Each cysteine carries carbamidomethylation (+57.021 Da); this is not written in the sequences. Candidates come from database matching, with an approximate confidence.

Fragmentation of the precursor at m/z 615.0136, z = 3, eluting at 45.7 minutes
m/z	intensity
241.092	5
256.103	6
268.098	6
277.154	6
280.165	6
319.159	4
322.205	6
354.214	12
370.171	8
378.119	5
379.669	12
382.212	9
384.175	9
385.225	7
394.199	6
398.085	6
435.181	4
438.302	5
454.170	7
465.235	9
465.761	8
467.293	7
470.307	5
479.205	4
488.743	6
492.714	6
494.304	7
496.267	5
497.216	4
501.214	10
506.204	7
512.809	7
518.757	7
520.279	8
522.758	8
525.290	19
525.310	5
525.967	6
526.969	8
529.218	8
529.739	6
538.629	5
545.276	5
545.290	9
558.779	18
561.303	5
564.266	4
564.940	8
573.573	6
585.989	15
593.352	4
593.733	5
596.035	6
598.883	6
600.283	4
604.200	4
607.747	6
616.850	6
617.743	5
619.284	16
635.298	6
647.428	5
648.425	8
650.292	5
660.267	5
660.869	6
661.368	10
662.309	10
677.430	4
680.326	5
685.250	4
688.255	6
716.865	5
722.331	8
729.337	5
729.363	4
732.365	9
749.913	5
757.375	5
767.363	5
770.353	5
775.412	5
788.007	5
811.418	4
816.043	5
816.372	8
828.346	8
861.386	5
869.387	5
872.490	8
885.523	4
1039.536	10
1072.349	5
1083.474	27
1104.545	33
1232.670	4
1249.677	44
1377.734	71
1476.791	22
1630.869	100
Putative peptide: VLGPVGAPIGLHLIKDDE
ID confidence: 99%
Modified residues: none
Monoisotopic mass: 1842.0251 Da
Matched intensity: 35%
Cleavages seen: 12 of 17
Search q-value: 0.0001
From protein: Acetyltransferase, GNAT family (CCNA_00859, A0A0H3C7Z7)
Protein's organism: Caulobacter vibrioides
Order taken from the database: P8-I9, G10-H12, D16-E18
Peak annotations: {"378.12": "y3+", "506.20": "y4+", "520.28": "y9++", "525.29": "y15+++", "619.28": "y5+", "660.87": "y12++", "732.37": "y6+", "872.49": "y17++", "1039.54": "y9+", "1232.67": "y11-NH3+", "1249.68": "y11+", "1377.73": "y13+", "1476.79": "y14+", "1630.87": "y16+"}

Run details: The sample analysed here came from Caulobacter vibrioides NA1000. The sample: strain: NA1000; medium: PYE. Cleavage enzyme: trypsin. Spectra were acquired on timsTOF Pro.